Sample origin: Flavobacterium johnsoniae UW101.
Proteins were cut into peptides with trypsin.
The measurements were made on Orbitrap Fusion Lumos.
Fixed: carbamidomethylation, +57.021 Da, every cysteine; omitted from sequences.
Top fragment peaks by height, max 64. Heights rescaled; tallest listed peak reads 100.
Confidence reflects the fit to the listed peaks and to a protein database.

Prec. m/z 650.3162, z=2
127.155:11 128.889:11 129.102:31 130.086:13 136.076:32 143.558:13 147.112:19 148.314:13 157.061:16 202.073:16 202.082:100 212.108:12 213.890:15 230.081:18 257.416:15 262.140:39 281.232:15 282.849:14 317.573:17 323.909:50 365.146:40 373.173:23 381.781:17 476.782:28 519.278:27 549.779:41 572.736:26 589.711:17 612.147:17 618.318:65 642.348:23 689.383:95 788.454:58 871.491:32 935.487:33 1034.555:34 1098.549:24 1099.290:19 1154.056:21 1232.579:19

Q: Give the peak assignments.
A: y1-18 (129.102); y1-17 (130.086); immonium Y (136.076); y1 (147.112); b2 (202.082); y2 (262.140); b3 (365.146); y3-18 (373.173); y4 (519.278); y9(2+) (549.779); prec-64(2+) (618.318); y6 (689.383); y7 (788.454); y8-64 (871.491); y8 (935.487); y9-64 (1034.555); y9 (1098.549)

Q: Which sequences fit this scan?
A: SNYM[Oxidation]VGLKEDK (firm)

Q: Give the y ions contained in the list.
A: y1, y2, y4, y6, y7, y8 and y9.

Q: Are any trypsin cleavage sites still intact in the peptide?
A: missed=1; after K8.

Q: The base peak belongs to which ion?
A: The peak at m/z 202.082 comes from b2, that is, the first 2 residues (SN), charge 1+.

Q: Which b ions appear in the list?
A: b2 and b3.